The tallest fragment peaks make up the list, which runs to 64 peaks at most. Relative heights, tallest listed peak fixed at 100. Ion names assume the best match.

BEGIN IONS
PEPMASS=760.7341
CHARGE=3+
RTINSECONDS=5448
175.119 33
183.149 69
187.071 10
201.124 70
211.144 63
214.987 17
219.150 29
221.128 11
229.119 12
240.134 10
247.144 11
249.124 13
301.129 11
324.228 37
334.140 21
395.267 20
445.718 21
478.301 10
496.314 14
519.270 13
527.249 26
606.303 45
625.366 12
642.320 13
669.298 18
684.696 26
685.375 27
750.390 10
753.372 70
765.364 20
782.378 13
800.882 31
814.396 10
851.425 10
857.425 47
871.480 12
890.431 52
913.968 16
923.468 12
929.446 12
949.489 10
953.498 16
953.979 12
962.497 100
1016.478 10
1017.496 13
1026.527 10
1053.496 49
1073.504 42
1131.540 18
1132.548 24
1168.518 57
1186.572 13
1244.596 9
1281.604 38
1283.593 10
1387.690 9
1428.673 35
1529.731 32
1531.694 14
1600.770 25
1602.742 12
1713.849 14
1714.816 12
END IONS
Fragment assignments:
y16++ 962.497
y6+ 753.372
a2+ 201.124
int(PI-CO) 183.149
int(PI) 211.144
y9+ 1168.518
y7+ 890.431
y8+ 1053.496
y14++ 857.425
y5+ 606.303
y10+ 1281.604
int(PIL) 324.228
y11+ 1428.673
y1+ 175.119
y12+ 1529.731
y13++ 800.882
y8++ 527.249
y17+++ 684.696
y13+ 1600.770
y7++ 445.718
y12++ 765.364
int(PILA) 395.267
y15++ 913.968
int(PILAT) 496.314
y14+ 1713.849
int(TF) 249.124
y4+ 519.270
b2+ 229.119
y16-NH3++ 953.979
int(TF-CO) 221.128
int(YH) 301.129
Proposed peptide: DIKPILATFLDYHFSC(+71.04)GLR (confidence 70%)
Precursor neutral mass: 2279.180 Da

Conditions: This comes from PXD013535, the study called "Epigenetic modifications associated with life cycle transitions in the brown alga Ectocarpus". The sample was taken from Ectocarpus siliculosus. Sample conditions: strain: Ec32; material: histones from isolated nuclei; extract: acid-extracted histones, SDS-PAGE gel band, protease digest. The protease here was trypsin. Precursors were fragmented using HCD; instrument: Q Exactive HF-X.